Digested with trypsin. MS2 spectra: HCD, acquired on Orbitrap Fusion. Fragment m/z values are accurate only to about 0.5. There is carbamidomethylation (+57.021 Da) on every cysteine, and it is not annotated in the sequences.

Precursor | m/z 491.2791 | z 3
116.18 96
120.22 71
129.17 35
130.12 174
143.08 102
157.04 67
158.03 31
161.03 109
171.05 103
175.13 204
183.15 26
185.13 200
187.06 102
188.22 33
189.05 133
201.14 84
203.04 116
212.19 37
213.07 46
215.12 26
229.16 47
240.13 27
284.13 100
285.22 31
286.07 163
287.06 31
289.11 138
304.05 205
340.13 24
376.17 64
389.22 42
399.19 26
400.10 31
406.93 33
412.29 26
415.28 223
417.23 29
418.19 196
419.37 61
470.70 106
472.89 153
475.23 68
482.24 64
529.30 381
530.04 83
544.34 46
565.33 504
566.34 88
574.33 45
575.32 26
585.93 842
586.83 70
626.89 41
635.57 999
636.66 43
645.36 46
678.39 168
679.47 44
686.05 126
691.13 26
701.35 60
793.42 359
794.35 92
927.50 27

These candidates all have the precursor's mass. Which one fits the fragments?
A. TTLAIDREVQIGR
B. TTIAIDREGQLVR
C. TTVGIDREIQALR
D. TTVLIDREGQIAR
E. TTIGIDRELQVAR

D

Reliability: 99%
Ions assigned: 175.13: y1 | 185.13: b2-H2O | 203.04: b2 | 229.16: y2-NH3 | 284.13: b3-H2O | 415.28: b4 or y7^2 | 472.89: y8^2 | 529.30: y9^2 | 544.34: y5 | 585.93: y10^2 | 635.57: y11^2 | 686.05: y12^2